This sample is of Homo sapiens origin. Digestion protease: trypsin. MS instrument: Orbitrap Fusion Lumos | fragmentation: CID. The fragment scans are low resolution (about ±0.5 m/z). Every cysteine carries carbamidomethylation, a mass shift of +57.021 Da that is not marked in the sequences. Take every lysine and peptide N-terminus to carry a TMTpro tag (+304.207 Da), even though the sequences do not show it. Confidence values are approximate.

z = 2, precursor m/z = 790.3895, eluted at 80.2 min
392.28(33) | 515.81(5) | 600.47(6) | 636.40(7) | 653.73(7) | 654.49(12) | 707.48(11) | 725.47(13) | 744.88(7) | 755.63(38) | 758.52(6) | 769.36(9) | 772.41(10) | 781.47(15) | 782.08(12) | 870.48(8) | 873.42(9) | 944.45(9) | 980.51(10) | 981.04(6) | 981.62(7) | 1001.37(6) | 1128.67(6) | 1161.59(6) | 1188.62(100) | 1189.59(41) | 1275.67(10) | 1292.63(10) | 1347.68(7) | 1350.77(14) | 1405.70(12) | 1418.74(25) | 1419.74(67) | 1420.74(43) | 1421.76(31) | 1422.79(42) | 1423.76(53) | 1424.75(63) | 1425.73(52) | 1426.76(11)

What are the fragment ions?
873.42 y6, 944.45 y7 +A, 1188.62 y9 +PF, 392.28 b1 +S, 636.40 b3 +PF, 707.48 b4 +A, 870.48 b5 +Y, 1161.59 b7 +CM, 1292.63 b8 +M, 1405.70 b9 +I, 781.47 precursor-H2O++, 1189.59 y9 13C

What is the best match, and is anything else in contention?
SPFAYCMMIR
Estimated confidence: high, 99%
Could also be: nothing close

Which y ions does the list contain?
y6, y7 and y9.

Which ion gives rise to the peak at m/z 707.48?
The peak at m/z 707.48 is the ion b4, which here means the first 4 residues (SPFA), charge 1+.

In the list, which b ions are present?
b1, b3, b4, b5, b7, b8 and b9.

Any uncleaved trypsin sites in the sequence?
No, none.